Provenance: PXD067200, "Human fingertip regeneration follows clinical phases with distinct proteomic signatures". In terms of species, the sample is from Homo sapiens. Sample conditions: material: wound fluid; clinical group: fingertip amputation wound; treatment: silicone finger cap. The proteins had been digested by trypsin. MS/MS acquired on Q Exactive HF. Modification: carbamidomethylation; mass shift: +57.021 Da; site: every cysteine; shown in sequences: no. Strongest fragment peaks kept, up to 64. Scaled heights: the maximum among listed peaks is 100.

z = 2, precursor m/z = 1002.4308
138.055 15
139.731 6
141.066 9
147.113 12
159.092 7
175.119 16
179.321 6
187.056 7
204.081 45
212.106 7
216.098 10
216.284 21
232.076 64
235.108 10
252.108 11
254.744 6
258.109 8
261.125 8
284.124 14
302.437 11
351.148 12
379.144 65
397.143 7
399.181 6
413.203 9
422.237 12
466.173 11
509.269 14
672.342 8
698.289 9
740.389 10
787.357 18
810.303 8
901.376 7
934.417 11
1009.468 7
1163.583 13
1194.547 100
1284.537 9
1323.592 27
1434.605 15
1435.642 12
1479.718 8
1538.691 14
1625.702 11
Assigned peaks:
147.113 → y1 +K
422.237 → y4 +GAF
509.269 → y5 +S
672.342 → y6 +Y
787.357 → y7 +S[Formyl]
934.417 → y8 +F
1194.547 → y10 +PY
1323.592 → y11 +E
1538.691 → y13 +SQ
1625.702 → y14 +S
232.076 → b2 +CA
379.144 → b3 +F
466.173 → b4 +S
810.303 → b7 +SQE
1434.605 → y12-NH3
204.081 → a2
351.148 → a3
216.098 → SQ internal
235.108 → FS internal
258.109 → QE internal
261.125 → PY internal
Peptide candidates:
#1 CAFSSQEPYFS[Formyl]YSGAFK: 90%
PTMs: formylation on S11 | Error: +3.2 ppm | Protein: Lactotransferrin (LTF, P02788) | Protein's organism: Homo sapiens | Measured neutral mass: 2002.847 Da